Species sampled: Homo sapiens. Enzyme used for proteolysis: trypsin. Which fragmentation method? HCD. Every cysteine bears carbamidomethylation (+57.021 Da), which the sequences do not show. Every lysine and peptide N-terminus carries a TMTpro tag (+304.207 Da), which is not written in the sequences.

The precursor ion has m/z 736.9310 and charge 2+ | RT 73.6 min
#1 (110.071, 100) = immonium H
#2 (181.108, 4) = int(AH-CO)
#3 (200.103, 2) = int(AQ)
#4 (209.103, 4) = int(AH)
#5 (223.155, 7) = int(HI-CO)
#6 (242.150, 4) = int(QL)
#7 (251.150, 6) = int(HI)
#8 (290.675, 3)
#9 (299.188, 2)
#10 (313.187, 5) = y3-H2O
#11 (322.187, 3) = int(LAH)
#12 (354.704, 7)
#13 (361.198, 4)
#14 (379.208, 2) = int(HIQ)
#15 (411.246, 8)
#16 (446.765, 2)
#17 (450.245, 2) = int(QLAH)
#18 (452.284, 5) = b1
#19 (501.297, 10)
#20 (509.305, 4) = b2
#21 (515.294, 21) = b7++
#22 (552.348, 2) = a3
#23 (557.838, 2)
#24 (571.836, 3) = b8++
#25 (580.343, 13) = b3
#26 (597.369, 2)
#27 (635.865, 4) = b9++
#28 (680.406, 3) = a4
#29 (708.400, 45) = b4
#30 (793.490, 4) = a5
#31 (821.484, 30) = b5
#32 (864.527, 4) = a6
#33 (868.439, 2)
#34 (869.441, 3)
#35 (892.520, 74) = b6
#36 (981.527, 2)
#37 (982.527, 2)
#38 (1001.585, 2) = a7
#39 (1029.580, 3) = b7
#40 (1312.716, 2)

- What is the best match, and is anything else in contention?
  * FGAQLAHIQAL, 99%

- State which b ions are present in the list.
  b1, b2, b3, b4, b5, b6, b7, b8 and b9.